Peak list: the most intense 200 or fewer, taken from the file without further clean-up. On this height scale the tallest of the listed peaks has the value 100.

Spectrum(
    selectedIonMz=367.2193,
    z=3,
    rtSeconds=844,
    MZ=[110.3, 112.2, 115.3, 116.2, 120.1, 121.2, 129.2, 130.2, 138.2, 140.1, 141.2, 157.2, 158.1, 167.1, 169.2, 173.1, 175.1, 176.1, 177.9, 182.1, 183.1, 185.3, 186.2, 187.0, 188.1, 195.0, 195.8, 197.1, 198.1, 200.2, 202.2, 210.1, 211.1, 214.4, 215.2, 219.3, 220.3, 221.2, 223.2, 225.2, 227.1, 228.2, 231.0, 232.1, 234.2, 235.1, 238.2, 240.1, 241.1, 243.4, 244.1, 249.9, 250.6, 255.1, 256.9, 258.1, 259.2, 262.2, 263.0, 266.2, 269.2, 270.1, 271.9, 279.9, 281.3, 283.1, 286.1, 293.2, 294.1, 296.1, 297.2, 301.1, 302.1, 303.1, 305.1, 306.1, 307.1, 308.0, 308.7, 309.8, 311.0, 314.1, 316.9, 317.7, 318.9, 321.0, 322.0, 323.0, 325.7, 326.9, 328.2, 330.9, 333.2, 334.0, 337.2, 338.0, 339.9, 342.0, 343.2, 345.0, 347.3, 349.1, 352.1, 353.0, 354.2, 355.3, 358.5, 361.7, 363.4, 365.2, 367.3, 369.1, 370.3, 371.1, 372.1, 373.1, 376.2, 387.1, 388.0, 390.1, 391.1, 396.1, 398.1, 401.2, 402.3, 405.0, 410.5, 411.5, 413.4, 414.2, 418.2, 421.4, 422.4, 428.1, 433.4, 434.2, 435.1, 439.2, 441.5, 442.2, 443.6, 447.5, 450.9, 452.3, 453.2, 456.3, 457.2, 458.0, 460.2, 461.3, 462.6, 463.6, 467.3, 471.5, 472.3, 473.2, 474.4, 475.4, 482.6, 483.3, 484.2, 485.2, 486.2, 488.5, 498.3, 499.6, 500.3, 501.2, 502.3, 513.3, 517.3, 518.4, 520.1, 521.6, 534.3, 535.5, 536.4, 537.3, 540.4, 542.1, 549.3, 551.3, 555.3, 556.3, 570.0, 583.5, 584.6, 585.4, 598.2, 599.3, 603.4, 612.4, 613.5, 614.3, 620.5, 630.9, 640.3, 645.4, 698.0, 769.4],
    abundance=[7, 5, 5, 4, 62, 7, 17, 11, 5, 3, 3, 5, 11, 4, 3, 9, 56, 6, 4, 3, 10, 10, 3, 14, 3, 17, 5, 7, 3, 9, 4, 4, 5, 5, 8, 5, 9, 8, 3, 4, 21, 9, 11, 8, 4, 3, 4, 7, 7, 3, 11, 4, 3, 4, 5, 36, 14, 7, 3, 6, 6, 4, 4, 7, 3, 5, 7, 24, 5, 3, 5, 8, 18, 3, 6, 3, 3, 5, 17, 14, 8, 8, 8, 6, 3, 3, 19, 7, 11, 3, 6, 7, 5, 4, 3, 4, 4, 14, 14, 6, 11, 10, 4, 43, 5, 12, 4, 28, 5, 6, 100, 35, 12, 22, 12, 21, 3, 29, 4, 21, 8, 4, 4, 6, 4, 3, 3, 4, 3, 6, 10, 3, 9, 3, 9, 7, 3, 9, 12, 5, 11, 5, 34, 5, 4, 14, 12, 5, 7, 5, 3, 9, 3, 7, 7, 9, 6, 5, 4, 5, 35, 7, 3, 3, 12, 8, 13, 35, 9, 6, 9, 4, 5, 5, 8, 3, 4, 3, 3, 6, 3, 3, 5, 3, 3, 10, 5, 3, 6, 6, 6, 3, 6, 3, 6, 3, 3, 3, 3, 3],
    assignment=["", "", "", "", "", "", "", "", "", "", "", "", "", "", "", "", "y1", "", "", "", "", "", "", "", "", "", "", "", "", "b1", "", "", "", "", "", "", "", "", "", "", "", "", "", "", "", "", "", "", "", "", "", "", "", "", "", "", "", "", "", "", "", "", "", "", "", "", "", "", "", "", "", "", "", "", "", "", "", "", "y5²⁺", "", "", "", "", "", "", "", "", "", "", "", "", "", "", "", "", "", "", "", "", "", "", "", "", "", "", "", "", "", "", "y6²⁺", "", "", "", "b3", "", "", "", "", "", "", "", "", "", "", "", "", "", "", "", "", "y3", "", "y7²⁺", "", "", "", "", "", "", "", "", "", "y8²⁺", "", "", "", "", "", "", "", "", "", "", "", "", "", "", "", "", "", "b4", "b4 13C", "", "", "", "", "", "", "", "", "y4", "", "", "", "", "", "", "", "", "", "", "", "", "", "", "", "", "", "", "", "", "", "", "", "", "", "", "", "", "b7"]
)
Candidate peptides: {"[+43.0058]-RGNIVVSRR": "85%"}
Elemental formula: C44H82N20O13
Calculated mass: 1098.6370 Da
Explained intensity: 12%
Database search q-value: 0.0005
From protein: 30S ribosomal protein S1 (rpsA, A0A1S1P200)
Residues: 173-181
Species: Methylorubrum extorquens
Observed mass: 1098.636 Da
Residues whose order the peaks leave open: none

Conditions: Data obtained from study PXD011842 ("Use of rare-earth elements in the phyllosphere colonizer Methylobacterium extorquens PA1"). The sample was prepared from Methylorubrum extorquens PA1. Experimental condition: strain: PA1; material: bacterial cells. Protein cleavage by trypsin. Acquired on Orbitrap Fusion with HCD. Fragment m/z values are accurate only to about 0.5.